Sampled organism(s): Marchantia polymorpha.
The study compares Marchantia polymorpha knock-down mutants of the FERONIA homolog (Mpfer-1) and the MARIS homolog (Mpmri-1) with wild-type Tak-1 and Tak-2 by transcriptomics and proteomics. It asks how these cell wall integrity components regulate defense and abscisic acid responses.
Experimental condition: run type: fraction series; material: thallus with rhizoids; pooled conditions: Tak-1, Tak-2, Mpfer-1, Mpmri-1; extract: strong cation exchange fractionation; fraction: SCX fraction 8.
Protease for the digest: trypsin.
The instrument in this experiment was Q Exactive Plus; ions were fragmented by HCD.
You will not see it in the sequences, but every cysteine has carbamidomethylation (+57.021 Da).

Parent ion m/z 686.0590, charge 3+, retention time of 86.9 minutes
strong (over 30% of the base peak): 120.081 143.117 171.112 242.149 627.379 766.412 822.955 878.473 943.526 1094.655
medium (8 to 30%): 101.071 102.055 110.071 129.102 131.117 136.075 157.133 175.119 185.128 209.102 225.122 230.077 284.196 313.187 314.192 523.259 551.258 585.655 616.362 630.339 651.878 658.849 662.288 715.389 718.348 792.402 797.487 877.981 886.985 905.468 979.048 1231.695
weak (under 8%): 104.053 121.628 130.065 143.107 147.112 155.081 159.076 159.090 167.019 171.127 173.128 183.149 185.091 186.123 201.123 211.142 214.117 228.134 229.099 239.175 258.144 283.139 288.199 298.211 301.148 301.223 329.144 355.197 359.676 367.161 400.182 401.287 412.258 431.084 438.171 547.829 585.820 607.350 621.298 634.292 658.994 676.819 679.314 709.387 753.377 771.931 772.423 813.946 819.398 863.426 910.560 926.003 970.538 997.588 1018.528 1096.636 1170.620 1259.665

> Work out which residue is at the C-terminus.
Arginine, written R.

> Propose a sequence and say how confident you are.
VALQLNDAHPSIGIPELLR
Estimated probability: 99%

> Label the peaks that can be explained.
  175.119 y1
  288.199 y2
  401.287 y3
  627.379 y5
  314.192 y5 2+
  797.487 y7
  910.560 y8
  997.588 y9
  1094.655 y10
  547.829 y10 2+
  1231.695 y11
  616.362 y11 2+
  651.878 y12 2+
  709.387 y13 2+
  766.412 y14 2+
  822.955 y15 2+
  886.985 y16 2+
  943.526 y17 2+
  979.048 y18 2+
  171.112 b2
  284.196 b3
  412.258 b4
  1259.665 b12
  630.339 b12 2+
  658.849 b13 2+
  715.389 b14 2+
  607.350 y11-H2O 2+
  813.946 y15-H2O 2+
  877.981 y16-H2O 2+
  878.473 y16-NH3 2+
  970.538 y18-NH3 2+
  143.117 a2
  157.133 int(AL-CO)
  173.128 int(SI-CO)
  183.149 int(IP-CO)
  185.091 int(PS)
  185.128 int(AL)
  201.123 int(SI)
  209.102 int(AH)
  211.142 int(IP)
  228.134 int(LN)
  230.077 int(ND)
  242.149 int(LQ)
  258.144 int(SIG)
  313.187 int(ALQ)
  355.197 int(PSIG)
  438.171 int(NDAH)
  101.071 imm Q
  102.055 imm E
  110.071 imm H

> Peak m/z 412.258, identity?
That peak, m/z 412.258, is b4: the first 4 residues (VALQ), charge 1+.

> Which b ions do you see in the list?
b2, b3, b4, b12, b13 and b14.

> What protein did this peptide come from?
Alpha-1,4 glucan phosphorylase (Mp_6g18970, A0AAF6BTM7), residues 568 to 586 (not unique: other genes encoding it, 1).

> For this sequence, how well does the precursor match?
Since the calculated m/z is 686.0565, the error works out to +3.6 ppm.